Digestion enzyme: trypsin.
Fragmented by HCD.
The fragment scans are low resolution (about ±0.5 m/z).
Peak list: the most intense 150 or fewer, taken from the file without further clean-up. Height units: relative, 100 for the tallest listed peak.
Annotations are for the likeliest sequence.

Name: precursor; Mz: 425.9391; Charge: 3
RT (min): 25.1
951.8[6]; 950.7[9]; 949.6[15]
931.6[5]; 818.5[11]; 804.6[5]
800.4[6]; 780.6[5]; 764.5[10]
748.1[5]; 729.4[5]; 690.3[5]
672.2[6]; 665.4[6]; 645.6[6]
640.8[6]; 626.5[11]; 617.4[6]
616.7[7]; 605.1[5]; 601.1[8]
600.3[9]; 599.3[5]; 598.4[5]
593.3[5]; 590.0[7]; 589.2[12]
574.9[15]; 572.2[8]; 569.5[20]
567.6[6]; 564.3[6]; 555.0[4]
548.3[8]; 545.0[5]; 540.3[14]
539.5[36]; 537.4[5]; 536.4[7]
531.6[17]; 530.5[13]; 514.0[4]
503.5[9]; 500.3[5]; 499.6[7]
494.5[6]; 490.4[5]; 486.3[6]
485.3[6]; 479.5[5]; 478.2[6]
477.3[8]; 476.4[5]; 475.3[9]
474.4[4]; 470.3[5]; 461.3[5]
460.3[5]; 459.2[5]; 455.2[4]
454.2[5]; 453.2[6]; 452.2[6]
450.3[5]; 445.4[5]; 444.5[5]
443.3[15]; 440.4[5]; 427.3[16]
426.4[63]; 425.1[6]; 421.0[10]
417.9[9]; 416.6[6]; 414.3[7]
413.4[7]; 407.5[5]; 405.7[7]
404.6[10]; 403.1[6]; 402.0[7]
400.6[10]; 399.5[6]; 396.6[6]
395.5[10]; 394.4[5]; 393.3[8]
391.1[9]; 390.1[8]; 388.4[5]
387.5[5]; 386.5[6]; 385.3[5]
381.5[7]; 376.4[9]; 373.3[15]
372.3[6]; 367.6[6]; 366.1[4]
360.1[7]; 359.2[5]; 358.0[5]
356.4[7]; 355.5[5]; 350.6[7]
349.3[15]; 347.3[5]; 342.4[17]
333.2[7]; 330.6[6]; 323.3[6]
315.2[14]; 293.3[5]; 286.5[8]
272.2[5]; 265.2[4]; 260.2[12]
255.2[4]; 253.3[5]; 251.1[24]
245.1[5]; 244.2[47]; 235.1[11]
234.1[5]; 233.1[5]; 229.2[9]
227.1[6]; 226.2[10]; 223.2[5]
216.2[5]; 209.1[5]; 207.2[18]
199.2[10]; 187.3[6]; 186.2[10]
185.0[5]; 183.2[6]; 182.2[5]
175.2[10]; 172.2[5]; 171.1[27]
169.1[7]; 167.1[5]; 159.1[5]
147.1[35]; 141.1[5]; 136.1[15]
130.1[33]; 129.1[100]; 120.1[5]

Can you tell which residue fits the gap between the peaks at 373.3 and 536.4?
The gap comes to 163.1. The residue that fits is tyrosine (Y), residue mass 163.1.

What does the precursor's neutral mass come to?
Mass (neutral) 1274.795 Da, computed as (m/z − 1.00728) × 3.

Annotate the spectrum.
129.1 [y(1)-H2O]; 136.1 [Imm-Y]; 147.1 [y(1)]; 171.1 [a(2)]; 199.2 [b(2)]; 260.2 [y(2)]; 373.3 [y(3)]; 443.3 [b(8)-H2O²⁺]; 475.3 [y(8)²⁺]; 536.4 [y(4)]; 539.5 [y(9)²⁺]; 589.2 [y(10)²⁺]; 665.4 [y(5)]; 764.5 [y(6)]; 949.6 [y(8)]; 950.7 [y(8) 13C]

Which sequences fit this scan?
1. VVKGKVEYLLK (99%)